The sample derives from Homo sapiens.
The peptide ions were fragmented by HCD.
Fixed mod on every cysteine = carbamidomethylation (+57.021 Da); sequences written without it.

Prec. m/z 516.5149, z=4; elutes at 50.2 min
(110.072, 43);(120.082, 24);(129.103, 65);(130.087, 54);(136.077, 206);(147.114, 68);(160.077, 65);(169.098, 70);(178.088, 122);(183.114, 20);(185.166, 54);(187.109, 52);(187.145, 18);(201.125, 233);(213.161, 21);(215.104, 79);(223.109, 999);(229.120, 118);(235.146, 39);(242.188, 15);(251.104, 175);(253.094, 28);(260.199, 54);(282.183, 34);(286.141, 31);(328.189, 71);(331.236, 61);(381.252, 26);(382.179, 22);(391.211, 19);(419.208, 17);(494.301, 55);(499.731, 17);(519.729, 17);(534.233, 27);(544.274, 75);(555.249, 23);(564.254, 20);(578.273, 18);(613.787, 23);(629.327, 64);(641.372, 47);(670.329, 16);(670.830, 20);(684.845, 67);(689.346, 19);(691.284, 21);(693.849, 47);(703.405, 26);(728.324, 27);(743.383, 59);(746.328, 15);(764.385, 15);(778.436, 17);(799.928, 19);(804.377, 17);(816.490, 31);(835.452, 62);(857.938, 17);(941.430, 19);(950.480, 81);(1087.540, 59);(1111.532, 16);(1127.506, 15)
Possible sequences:
#1 SYVDLVEGLHDGHFYALK - secure, 99%
Modifications: none
Chemical formula: C96H139N23O28
Monoisotopic mass: 2062.0160 Da
Precursor mass error: +7.0 ppm
Explained intensity: 79%
Source protein: Serine/threonine-protein kinase 16 (STK16, O75716)
Precursor neutral mass: 2062.030 Da
Order not shown by the fragments: S1-Y2, V3-D4, G8-L9
Explained peaks: a(2) 223.109, internal DL-CO 201.125, immonium Y 136.077, b(2) 251.104, internal DL 229.120, y(8) 950.480, internal VD 215.104, y(9)²⁺ 544.274, internal VDL 328.189, y(1) 147.114, y(12)-H2O²⁺ 684.845, y(1)-H2O 129.103, y(11)²⁺ 629.327, y(7) 835.452, y(3) 331.236, y(9) 1087.540, y(13)²⁺ 743.383, y(4) 494.301, y(1)-NH3 130.087, y(2) 260.199, internal LV-CO 185.166, internal VD-CO 187.109, y(12)²⁺ 693.849, y(5) 641.372, immonium H 110.072, internal VEG 286.141, internal HD 253.094, immonium F 120.082, internal FYA 382.179, internal LV 213.161, y(14)²⁺ 799.928, b(15)³⁺ 578.273, y(6) 778.436, y(2)-H2O 242.188